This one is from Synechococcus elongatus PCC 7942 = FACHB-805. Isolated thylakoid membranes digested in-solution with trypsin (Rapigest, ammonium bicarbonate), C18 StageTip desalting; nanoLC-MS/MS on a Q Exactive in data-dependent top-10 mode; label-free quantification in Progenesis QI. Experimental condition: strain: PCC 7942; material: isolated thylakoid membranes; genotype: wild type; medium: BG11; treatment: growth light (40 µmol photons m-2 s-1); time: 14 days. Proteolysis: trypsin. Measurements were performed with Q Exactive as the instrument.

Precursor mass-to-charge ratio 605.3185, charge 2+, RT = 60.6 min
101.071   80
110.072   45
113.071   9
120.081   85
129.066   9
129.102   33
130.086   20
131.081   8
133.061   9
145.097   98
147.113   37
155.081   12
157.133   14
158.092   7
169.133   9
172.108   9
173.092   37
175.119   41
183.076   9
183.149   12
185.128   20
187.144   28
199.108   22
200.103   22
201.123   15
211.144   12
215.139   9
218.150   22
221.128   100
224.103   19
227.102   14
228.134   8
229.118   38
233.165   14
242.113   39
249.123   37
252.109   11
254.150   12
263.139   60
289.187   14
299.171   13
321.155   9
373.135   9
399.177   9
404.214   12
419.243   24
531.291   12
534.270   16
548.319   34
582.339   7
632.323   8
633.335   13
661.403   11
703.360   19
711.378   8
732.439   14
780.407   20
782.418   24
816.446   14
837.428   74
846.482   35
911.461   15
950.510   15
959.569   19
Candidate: ASTLGFVDLMR
Confidence: strong, 95%
Mods: none | Molecular formula: C53H88N14O16S | Theoretical neutral mass: 1208.6223 Da | Error: +0.1 ppm | Matched intensity: 22% | Protein match: Ribulose bisphosphate carboxylase large chain (cbbL, Q31NB3) | Measured neutral mass: 1208.622 Da
What each peak is: immonium F (120.081) | a2 (131.081) | y1-NH3 (158.092) | y1 (175.119) | b3-H2O (242.113) | y3 (419.243) | y4 (534.270) | y5 (633.335) | y6 (780.407) | y7 (837.428) | y8 (950.510)
Apparently also in the isolation window: TFINALPIYR (2+), giving b2 (249.123) | y4 (548.319) | y5 (661.403) | y6 (732.439) | y7 (846.482) | y8 (959.569)